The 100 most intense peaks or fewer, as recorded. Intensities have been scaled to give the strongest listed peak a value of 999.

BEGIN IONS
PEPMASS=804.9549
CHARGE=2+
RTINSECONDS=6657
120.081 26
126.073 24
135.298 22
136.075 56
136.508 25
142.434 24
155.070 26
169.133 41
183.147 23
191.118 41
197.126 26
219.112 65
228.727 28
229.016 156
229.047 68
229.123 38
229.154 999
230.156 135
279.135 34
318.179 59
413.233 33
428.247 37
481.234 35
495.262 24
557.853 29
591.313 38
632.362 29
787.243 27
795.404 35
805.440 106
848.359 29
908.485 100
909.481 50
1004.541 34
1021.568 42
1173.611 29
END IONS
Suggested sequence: AFVYLSNLLYPVPL
Match confidence: 0.90
Mods: none
Monoisotopic mass: 1607.8963 Da
Error: -0.7 ppm
Bonds covered: 6 of 13
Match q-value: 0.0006
Peptide ends: one end was not made by the enzyme
Matched peaks: imm. F (120.081); imm. Y (136.075); internal PV-CO (169.133); a2+ (191.118); internal PV (197.126); b2+ (219.112); y2+ (229.154); y2+ M+1 (230.156); b3+ (318.179); internal LSNL (428.247); b7+ (795.404); b8+ (908.485); b8+ M+1 (909.481); b9-NH3+ (1004.541); b9+ (1021.568)

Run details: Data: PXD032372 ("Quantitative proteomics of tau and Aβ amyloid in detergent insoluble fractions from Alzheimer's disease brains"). This one is from Homo sapiens. Recorded for this sample: material: frontal cortex; clinical group: Alzheimer's disease. Cleaved with trypsin. Fragmentation by HCD; spectra measured on Orbitrap Eclipse.